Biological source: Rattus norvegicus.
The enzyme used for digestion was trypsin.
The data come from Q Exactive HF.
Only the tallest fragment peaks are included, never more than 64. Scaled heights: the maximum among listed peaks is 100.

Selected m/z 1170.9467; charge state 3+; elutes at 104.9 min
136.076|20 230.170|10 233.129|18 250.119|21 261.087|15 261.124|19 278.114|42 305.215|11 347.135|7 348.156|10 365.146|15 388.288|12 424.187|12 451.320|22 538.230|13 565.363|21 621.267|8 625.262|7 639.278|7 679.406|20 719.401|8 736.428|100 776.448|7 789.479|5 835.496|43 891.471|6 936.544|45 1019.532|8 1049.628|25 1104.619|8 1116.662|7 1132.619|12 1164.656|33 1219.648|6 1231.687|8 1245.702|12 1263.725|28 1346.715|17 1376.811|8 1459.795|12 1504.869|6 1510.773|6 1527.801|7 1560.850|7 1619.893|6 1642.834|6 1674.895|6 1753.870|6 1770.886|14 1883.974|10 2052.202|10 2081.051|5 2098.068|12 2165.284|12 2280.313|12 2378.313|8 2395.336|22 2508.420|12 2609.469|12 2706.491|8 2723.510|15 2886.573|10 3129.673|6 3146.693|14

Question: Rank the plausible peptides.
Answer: NYSPYYNTIDDLK(tmtpro)DQIVDLTVGNNK(tmtpro) (prob. 99%)

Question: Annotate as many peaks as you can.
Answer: 136.076 -> immonium Y | 233.129 -> int. PY-28 | 250.119 -> a2 | 261.087 -> b2-17 | 261.124 -> int. PY | 278.114 -> b2 | 305.215 -> intact tag | 347.135 -> b3-18 | 348.156 -> int. YSP | 365.146 -> b3 | 424.187 -> int. PYY | 451.320 -> y1 | 538.230 -> int. PYYN | 565.363 -> y2 | 625.262 -> b5 | 639.278 -> int. PYYNT | 679.406 -> y3 | 719.401 -> y4-17 | 736.428 -> y4 | 776.448 -> int. DDLK(tmtpro) | 789.479 -> int. LK(tmtpro)DQ | 835.496 -> y5 | 936.544 -> y6 | 1049.628 -> y7 | 1164.656 -> y8 | 1263.725 -> y9 | 1376.811 -> y10 | 1504.869 -> y11 | 1619.893 -> y12 | 2052.202 -> y13 | 2165.284 -> y14 | 2280.313 -> y15 | 2378.313 -> y16-17 | 2395.336 -> y16 | 2508.420 -> y17 | 2609.469 -> y18 | 2706.491 -> y19-17 | 2723.510 -> y19 | 2886.573 -> y20 | 3129.673 -> y22-17 | 3146.693 -> y22